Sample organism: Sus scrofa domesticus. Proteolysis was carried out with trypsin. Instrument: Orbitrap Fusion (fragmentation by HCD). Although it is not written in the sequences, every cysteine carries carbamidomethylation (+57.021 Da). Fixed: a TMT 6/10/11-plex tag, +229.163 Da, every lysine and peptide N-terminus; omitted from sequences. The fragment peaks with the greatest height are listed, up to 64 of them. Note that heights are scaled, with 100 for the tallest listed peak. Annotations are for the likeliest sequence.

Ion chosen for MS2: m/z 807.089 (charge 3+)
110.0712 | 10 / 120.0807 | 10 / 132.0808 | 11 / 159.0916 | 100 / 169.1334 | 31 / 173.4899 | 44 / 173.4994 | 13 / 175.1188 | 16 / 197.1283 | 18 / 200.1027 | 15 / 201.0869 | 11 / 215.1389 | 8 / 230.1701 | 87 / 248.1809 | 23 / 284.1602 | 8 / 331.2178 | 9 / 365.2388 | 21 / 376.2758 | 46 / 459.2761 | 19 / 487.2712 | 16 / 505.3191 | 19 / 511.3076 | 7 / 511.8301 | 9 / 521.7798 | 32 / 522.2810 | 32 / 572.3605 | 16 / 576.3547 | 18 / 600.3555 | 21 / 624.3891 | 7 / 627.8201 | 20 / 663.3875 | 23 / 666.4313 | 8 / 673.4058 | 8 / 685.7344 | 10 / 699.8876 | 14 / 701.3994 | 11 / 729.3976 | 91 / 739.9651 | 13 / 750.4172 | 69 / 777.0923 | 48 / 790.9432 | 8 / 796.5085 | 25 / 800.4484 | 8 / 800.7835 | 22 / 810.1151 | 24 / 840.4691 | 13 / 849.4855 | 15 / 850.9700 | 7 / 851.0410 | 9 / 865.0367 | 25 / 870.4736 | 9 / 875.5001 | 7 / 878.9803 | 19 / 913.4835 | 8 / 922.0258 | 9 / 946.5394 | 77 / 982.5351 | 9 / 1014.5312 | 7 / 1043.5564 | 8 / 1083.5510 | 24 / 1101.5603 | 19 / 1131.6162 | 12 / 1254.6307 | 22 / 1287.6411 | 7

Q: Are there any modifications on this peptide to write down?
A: No reportable modification.

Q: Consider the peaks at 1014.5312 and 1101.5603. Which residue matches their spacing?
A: The two peaks differ by 87.0291; this matches serine (S), residue mass 87.0320.

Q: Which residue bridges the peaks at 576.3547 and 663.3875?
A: The difference is 87.0328, which corresponds to serine (S), residue mass 87.0320.

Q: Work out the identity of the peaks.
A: {"376.28": "y1 +K", "505.32": "y2 +E", "576.35": "y3 +A", "663.39": "y4 +S", "750.42": "y5 +S", "849.49": "y6 +V", "946.54": "y7 +P", "487.27": "b2 +EQ", "600.36": "b3 +L", "729.40": "b4 +E", "913.48": "b6 +PS", "1014.53": "b7 +T", "1101.56": "b8 +S", "1287.64": "b9 +W", "1083.55": "b8-H2O", "331.22": "a1", "459.28": "a2", "572.36": "a3", "701.40": "a4", "169.13": "int. PV-CO", "197.13": "int. PV", "201.09": "int. AE", "284.16": "int. PVS", "159.09": "imm(W)", "230.17": "cleaved tag"}

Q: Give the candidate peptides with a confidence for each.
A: EQLEPSTSWWPVSSAEK (prob. 0.99)